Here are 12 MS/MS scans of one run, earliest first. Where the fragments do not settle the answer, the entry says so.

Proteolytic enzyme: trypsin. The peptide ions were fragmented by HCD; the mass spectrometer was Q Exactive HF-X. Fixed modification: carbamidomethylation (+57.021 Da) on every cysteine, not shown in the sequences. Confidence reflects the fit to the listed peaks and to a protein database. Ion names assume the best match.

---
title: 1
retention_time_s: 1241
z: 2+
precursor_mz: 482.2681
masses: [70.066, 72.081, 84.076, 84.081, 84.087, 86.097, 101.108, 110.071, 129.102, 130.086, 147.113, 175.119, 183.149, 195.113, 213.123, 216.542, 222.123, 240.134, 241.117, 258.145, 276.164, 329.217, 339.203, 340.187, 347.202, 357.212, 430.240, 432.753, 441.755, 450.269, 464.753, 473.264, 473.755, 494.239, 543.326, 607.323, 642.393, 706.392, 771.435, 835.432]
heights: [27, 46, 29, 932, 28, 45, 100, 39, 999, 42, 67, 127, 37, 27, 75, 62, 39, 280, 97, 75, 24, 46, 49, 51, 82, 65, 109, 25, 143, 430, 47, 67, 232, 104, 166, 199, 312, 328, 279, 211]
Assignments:
- 72.081: immonium V
- 84.081: immonium K-NH3
- 86.097: immonium L/I
- 101.108: a1
- 175.119: y1
- 240.134: b2-H2O
- 241.117: b2-NH3
- 258.145: b2
- 276.164: y2
- 329.217: a3
- 339.203: b3-H2O
- 340.187: b3-NH3
- 347.202: y3
- 357.212: b3
- 430.240: y4-CH4SO
- 450.269: precursor-CH4SO++
- 473.264: precursor-H2O++
- 473.755: precursor-NH3++
- 494.239: y4
- 543.326: y5-CH4SO
- 607.323: y5
- 642.393: y6-CH4SO
- 706.392: y6
- 771.435: y7-CH4SO
- 835.432: y7
Possible peptides:
- KEVLM(ox)ATR (prob. 0.99)
Modified residues: oxidation on M5; Molecular formula: C40H74N12O13S; Calculated mass: 962.5219 Da; Bond coverage: 7 of 7; Measured neutral mass: 962.522 Da; Order not shown by the fragments: none

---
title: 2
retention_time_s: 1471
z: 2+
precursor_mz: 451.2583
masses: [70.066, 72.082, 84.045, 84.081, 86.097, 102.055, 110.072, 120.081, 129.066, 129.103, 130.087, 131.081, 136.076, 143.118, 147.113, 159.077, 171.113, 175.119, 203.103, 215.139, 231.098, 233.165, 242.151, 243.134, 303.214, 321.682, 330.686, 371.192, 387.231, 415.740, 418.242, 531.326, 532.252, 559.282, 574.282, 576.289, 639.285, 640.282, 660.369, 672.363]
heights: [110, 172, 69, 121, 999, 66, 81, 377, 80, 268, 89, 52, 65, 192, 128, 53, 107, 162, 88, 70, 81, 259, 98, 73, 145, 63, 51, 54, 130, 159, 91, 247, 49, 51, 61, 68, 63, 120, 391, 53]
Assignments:
- 84.045: immonium E-H2O
- 84.081: immonium K-NH3
- 86.097: immonium L/I
- 102.055: immonium E
- 129.066: b2
- 129.103: y1-H2O
- 130.087: y1-NH3
- 143.118: internal GI-CO
- 147.113: y1
- 171.113: internal GI
- 215.139: internal IE-CO
- 242.151: b3
- 243.134: internal IE
- 303.214: y2
- 321.682: y5-H2O++
- 330.686: y5++
- 371.192: b4
- 387.231: y6++
- 415.740: y7++
- 418.242: y3
- 531.326: y4
- 660.369: y5
Possible peptides:
- AGIEIDRK (prob. 0.99)
Modified residues: none; Molecular formula: C38H68N12O13; Calculated mass: 900.5029 Da; Bond coverage: 7 of 7; Measured neutral mass: 900.502 Da; Order not shown by the fragments: none

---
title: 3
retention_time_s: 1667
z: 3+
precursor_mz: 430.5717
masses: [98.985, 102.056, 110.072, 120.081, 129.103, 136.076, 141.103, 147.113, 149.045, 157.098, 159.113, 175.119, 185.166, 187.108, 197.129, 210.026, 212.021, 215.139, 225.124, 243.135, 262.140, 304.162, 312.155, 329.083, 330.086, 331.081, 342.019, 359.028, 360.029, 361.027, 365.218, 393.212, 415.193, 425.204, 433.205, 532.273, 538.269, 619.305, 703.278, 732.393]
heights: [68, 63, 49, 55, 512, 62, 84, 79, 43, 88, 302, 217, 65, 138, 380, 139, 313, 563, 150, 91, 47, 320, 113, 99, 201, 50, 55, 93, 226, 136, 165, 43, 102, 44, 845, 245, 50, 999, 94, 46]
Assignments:
- 102.056: immonium E
- 120.081: immonium F
- 129.103: y1-H2O
- 136.076: immonium Y
- 147.113: y1
- 187.108: y2-NH3
Possible peptides:
- AFRPPEPYKGK (prob. 0.60)
- another sequence or form (prob. 0.40)
Measured neutral mass: 1288.693 Da

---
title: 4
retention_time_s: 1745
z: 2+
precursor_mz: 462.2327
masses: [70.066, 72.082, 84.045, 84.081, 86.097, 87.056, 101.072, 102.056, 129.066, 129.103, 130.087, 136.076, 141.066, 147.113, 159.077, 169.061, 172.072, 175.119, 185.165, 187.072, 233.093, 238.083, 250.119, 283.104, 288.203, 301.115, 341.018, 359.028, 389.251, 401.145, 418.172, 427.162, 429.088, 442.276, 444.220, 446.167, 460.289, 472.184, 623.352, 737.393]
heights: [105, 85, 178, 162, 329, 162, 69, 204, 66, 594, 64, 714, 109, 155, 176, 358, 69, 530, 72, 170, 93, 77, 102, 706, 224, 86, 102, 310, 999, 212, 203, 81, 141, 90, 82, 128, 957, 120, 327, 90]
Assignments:
- 84.045: immonium E-H2O
- 86.097: immonium L/I
- 87.056: immonium N
- 102.056: a1
- 136.076: immonium Y
- 159.077: a2
- 169.061: b2-H2O
- 172.072: internal GN
- 175.119: y1
- 187.072: b2
- 283.104: b3-H2O
- 288.203: y2
- 301.115: b3
- 389.251: y3
- 442.276: y4-H2O
- 446.167: b4-H2O
- 460.289: y4
- 623.352: y5
- 737.393: y6
Possible peptides:
- EGNYATLR (prob. 0.99)
Modified residues: none; Molecular formula: C39H62N12O14; Calculated mass: 922.4508 Da; Bond coverage: 6 of 7; Measured neutral mass: 922.451 Da; Order not shown by the fragments: E1-G2

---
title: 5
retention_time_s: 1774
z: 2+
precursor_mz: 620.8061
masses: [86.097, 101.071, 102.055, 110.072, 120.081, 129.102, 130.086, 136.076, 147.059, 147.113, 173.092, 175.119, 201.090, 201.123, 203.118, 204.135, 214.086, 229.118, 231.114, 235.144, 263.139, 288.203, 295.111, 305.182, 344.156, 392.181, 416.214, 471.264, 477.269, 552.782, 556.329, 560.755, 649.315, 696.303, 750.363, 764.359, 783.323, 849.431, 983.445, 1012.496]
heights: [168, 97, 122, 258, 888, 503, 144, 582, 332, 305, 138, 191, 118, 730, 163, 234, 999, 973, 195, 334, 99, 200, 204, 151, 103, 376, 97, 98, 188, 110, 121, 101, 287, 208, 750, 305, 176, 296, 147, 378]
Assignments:
- 101.071: immonium Q
- 102.055: immonium E
- 129.102: y1-H2O
- 130.086: y1-NH3
- 136.076: immonium Y
- 147.113: y1
- 201.123: a2
- 229.118: b2
- 235.144: internal YV-CO
- 263.139: internal YV
- 392.181: b3
- 416.214: y8-H2O++
- 477.269: y4
- 649.315: b6
- 750.363: y7
- 849.431: y8
- 1012.496: y9
Possible peptides:
- VEYVTGDTQTK (prob. 0.99)
Modified residues: none; Molecular formula: C53H85N13O21; Calculated mass: 1239.5983 Da; Bond coverage: 6 of 10; Measured neutral mass: 1239.598 Da; Order not shown by the fragments: V1-E2, T5-G6, T8-T10

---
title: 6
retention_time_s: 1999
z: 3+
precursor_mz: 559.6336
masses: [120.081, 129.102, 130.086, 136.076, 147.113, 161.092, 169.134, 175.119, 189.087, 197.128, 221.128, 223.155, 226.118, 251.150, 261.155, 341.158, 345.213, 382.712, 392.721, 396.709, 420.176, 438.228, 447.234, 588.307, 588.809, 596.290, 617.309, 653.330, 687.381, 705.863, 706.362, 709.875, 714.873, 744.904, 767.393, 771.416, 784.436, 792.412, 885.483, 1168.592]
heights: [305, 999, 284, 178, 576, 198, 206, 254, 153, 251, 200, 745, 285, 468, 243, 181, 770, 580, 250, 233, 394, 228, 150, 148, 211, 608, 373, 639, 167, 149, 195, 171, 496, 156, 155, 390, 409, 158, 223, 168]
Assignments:
- 129.102: y1-H2O
- 130.086: y1-NH3
- 147.113: y1
- 161.092: a2
- 169.134: internal PV-CO
- 189.087: b2
- 197.128: internal PV
- 341.158: internal PWG
- 345.213: y3
- 392.721: y7++
- 396.709: b8++
- 438.228: b9-H2O++
- 447.234: b9++
- 596.290: b6
- 617.309: b12++
- 687.381: y6
- 706.362: b14-H2O++
- 744.904: y14++
- 784.436: y7
- 792.412: b8
- 885.483: y8
Possible peptides:
- TSGGRHPVTPWGVPTK (prob. 0.99)
Modified residues: none; Molecular formula: C75H117N23O21; Calculated mass: 1675.8794 Da; Bond coverage: 8 of 15; Measured neutral mass: 1675.879 Da; Order not shown by the fragments: T1-S2, G3-H6, P7-V8, W11-G12, P14-T15

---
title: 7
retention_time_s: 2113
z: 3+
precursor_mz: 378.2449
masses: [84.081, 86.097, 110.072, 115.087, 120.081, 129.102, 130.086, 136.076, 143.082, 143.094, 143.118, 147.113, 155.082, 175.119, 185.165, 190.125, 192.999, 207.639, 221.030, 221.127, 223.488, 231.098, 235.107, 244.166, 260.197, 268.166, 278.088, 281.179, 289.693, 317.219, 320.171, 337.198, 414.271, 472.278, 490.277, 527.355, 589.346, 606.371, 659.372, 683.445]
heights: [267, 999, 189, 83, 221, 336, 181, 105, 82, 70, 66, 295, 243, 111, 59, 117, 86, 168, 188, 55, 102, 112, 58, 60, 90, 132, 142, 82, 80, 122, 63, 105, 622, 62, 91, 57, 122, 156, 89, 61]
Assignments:
- 84.081: immonium K-NH3
- 86.097: immonium L/I
- 110.072: immonium H
- 129.102: y1-H2O
- 130.086: y1-NH3
- 147.113: y1
- 155.082: internal PG
- 207.639: y4++
- 260.197: y2
- 268.166: internal IPG
- 317.219: y3
- 320.171: b3-NH3
- 337.198: b3
- 414.271: y4
- 490.277: b5-NH3
- 527.355: y5
- 589.346: b6-NH3
- 606.371: b6
- 683.445: y7
Possible peptides:
- KAHIGVIPGLK (prob. 0.99)
Modified residues: none; Molecular formula: C53H93N15O12; Calculated mass: 1131.7128 Da; Bond coverage: 7 of 10; Measured neutral mass: 1131.713 Da; Order not shown by the fragments: K1-H3, G5-V6

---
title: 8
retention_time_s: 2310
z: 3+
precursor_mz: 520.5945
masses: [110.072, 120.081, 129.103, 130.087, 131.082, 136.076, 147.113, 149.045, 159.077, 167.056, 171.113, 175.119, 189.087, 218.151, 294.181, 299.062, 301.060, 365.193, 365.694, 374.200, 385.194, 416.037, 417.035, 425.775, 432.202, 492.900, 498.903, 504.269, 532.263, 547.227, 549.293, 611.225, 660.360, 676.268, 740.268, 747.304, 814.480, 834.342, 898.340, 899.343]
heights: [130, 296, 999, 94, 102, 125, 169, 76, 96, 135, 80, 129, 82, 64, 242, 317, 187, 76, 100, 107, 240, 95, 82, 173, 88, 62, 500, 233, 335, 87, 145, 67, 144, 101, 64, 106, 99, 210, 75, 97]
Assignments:
- 110.072: immonium H
- 120.081: immonium F
- 129.103: y1-H2O
- 130.087: y1-NH3
- 147.113: y1
- 189.087: a2
- 294.181: y2
Possible peptides:
- DTAHLENKELDFK (prob. 0.60)
- another sequence or form (prob. 0.40)
Measured neutral mass: 1558.762 Da

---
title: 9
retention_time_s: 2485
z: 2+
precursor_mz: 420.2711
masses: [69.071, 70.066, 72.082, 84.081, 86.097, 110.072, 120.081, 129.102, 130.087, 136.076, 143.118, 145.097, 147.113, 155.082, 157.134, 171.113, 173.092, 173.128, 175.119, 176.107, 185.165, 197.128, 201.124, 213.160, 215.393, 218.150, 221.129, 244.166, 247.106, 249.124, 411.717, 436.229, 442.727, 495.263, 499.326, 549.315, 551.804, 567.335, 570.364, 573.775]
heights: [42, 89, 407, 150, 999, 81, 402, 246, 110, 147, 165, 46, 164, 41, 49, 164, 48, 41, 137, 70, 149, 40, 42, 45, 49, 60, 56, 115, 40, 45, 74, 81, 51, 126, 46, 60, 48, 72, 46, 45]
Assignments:
- 70.066: immonium P
- 72.082: immonium V
- 84.081: immonium K-NH3
- 86.097: immonium L/I
- 129.102: y1-H2O
- 130.087: y1-NH3
- 143.118: a2
- 147.113: y1
- 171.113: b2
- 244.166: y2
- 499.326: y5
- 570.364: y6
Possible peptides:
- VAVAAALPK (prob. 0.99)
Modified residues: none; Molecular formula: C39H70N10O10; Calculated mass: 838.5276 Da; Bond coverage: 5 of 8; Measured neutral mass: 838.528 Da; Order not shown by the fragments: V1-A2, A5-L7

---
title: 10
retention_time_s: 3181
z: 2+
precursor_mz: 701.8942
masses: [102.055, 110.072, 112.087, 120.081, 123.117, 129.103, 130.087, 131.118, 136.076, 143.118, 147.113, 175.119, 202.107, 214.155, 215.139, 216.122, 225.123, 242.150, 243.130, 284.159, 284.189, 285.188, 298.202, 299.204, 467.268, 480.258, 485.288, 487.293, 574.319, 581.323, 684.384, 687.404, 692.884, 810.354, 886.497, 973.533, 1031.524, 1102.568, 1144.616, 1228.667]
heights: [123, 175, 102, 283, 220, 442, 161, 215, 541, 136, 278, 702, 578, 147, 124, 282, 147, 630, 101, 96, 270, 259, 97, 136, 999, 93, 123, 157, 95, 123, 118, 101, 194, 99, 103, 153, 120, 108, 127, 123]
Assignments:
- 112.087: immonium R-NH3
- 120.081: immonium F
- 175.119: y1
- 214.155: a2
- 225.123: b2-NH3
- 242.150: b2
- 284.159: internal SPV
- 467.268: y8++
- 581.323: y10++
- 692.884: precursor-H2O++
- 1031.524: y9-NH3
- 1144.616: y10-NH3
- 1228.667: b11
Possible peptides:
- LQLDATFSPVRR (prob. 0.90)
Modified residues: none; Molecular formula: C62H103N19O18; Calculated mass: 1401.7728 Da; Bond coverage: 3 of 11; Measured neutral mass: 1401.774 Da; Order not shown by the fragments: L1-Q2, L3-D4, A5-R11

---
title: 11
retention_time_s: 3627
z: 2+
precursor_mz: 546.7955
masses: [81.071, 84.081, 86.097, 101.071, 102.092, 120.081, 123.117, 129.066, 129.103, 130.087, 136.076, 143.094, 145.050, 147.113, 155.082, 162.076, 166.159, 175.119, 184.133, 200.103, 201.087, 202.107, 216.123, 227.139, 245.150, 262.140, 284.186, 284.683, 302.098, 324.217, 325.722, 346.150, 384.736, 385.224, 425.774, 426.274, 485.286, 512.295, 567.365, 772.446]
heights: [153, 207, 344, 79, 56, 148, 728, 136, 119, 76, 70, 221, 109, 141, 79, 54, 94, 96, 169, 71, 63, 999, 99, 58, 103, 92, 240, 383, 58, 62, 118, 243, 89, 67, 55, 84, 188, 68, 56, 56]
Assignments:
- 84.081: immonium K-NH3
- 86.097: immonium L/I
- 120.081: immonium F
- 129.103: y1-H2O
- 130.087: y1-NH3
- 147.113: y1
- 262.140: y2
- 385.224: b3
Possible peptides:
- RLDWFLDK (prob. 0.90)
Modified residues: none; Molecular formula: C52H77N13O13; Calculated mass: 1091.5764 Da; Bond coverage: 3 of 7; Measured neutral mass: 1091.576 Da; Order not shown by the fragments: R1-D3, W4-L6

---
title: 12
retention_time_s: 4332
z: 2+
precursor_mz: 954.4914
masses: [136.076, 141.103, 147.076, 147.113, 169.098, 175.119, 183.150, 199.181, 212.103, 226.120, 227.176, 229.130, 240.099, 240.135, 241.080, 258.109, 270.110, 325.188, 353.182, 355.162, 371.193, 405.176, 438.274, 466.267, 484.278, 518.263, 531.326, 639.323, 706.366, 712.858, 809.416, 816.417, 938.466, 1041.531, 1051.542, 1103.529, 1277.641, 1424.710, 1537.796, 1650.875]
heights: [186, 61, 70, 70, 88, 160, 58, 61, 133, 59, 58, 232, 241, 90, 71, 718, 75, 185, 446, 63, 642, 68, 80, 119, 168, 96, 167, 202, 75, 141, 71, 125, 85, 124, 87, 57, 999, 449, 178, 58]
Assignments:
- 136.076: immonium Y
- 175.119: y1
- 199.181: internal II-CO
- 227.176: internal II
- 240.099: b2-H2O
- 241.080: b2-NH3
- 258.109: b2
- 353.182: b3-H2O
- 371.193: b3
- 466.267: b4-H2O
- 484.278: b4
- 531.326: y4
- 639.323: y10++
- 712.858: y11++
- 809.416: y6
- 938.466: y7
- 1051.542: y8
- 1277.641: y10
- 1424.710: y11
- 1537.796: y12
- 1650.875: y13
Possible peptides:
- EQIIFPELEYDKIDR (prob. 0.99)
Modified residues: none; Molecular formula: C87H134N20O28; Calculated mass: 1906.9676 Da; Bond coverage: 9 of 14; Measured neutral mass: 1906.968 Da; Order not shown by the fragments: E1-Q2, P6-E7, Y10-D11, K12-D14